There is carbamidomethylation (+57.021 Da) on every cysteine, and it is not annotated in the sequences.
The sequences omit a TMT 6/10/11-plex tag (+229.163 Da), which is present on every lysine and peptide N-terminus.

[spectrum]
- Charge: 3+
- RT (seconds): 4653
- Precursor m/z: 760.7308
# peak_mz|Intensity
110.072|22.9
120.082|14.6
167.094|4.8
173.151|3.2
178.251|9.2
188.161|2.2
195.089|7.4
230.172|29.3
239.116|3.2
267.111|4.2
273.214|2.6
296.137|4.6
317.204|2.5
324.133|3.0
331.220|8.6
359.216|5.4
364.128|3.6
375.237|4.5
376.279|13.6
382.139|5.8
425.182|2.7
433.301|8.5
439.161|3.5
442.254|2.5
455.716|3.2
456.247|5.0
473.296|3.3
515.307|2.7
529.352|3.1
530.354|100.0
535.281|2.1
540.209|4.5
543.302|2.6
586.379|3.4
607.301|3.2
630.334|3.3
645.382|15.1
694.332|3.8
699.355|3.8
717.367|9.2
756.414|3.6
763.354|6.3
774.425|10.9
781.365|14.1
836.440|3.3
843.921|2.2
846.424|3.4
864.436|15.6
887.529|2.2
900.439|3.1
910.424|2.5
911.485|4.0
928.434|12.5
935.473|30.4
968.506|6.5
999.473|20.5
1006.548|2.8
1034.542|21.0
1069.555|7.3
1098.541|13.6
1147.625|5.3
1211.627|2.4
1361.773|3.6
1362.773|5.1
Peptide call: EM[+15.9949]TSSFAVITGHEDPGK
Chance of being right: 99%
Formula: C93[13C]8H160N22[15N]2O33S
Calculated mass: 2279.1509 Da
Intensity explained: 87%
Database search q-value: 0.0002
From protein: uroporphyrinogen-III C-methyltransferase (Dhaf_0701, B8FVX9)
Taxon: Desulfitobacterium hafniense
Observed mass: 2279.171 Da
Annotated peaks: 110.07 immonium H, 120.08 immonium F, 167.09 GH-CO internal, 195.09 GH internal, 230.17 intact tag, 239.12 HE-CO internal, 267.11 HE internal, 296.14 TGH internal, 324.13 GHE internal, 331.22 a1, 359.22 b1, 364.13 HED-H2O internal, 376.28 y1, 382.14 HED internal, 425.18 TGHE internal, 433.30 y2, 439.16 GHED internal, 442.25 b2-CH4SO, 456.25 y6(2+), 530.35 y3, 535.28 y8(2+), 543.30 b3-CH4SO, 607.30 b3, 630.33 b4-CH4SO, 645.38 y4, 694.33 b4, 717.37 b5-CH4SO, 756.41 y5-H2O, 763.35 b5-H2O, 774.43 y5, 781.37 b5, 864.44 b6-CH4SO, 900.44 a6, 910.42 b6-H2O, 911.49 y6, 928.43 b6, 935.47 b7-CH4SO, 968.51 y7, 999.47 b7, 1034.54 b8-CH4SO, 1069.56 y8, 1098.54 b8, 1147.63 b9-CH4SO, 1211.63 b9

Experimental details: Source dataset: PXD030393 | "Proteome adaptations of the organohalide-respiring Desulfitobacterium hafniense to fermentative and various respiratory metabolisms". The sample material stems from Desulfitobacterium hafniense DCB-2. Experimental condition: strain: DCB-2; material: cells; extract: OFF-Gel peptide fraction; fraction: 02. The protease here was trypsin. Data were collected with HCD fragmentation on Orbitrap Fusion Lumos.